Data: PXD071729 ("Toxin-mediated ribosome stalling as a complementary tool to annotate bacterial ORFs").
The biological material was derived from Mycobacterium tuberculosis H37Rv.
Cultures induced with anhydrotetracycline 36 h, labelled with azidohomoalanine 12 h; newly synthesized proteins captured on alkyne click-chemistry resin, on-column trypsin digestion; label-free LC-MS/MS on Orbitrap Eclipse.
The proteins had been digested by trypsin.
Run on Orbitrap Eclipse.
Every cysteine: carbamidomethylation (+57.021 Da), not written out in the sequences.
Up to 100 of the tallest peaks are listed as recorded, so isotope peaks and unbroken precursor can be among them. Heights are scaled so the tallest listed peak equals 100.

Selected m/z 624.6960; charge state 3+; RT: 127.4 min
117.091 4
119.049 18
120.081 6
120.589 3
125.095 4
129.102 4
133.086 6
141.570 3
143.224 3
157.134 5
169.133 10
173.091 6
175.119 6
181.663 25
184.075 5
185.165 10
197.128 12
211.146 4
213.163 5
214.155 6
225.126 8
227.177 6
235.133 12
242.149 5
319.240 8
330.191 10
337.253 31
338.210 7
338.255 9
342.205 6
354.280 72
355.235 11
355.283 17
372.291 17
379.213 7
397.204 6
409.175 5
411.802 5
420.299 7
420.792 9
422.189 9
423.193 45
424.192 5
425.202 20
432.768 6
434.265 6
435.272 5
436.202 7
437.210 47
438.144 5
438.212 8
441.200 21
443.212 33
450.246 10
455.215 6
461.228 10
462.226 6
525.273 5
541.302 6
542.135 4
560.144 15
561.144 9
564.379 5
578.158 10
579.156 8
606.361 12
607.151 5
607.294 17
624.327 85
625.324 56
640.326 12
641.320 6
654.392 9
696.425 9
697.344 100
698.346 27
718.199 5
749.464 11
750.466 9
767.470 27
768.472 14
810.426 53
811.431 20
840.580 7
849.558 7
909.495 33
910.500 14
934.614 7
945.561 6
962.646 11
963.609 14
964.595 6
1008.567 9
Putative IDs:
#1 QLILLDAPVVLGW[Trp->Kynurenin]AGFR 0.90
Share of listed intensity explained: 32%; Bonds covered: 12 of 16; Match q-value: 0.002; Source protein: Probable transcriptional regulatory protein (Rv0078, O53623); Protein positions: 111-127; Species: Mycobacterium tuberculosis; Precursor neutral mass: 1871.066 Da; Order taken from the database: Q1-L2, L4-D6, G15-F16
Peak labels: y(1) (175.119), y(3) (379.213), y(4) (450.246), y(5) (640.326), y(6) (697.344), y(7) (810.426), y(8) (909.495), y(9) (1008.567), b(2) (242.149), b(3) (355.235), b(6) (696.425), b(7) (767.470), y(7)-NH3²⁺ (397.204), b(2)-NH3 (225.126), b(3)-NH3 (338.210), b(5)-NH3 (564.379), b(7)-H2O (749.464), a(2) (214.155), int. LLD (342.205), imm(F) (120.081), y(6) 13C (698.346), b(7)-H2O 13C (750.466), b(7) 13C (768.472), y(7) 13C (811.431), y(8) 13C (910.500)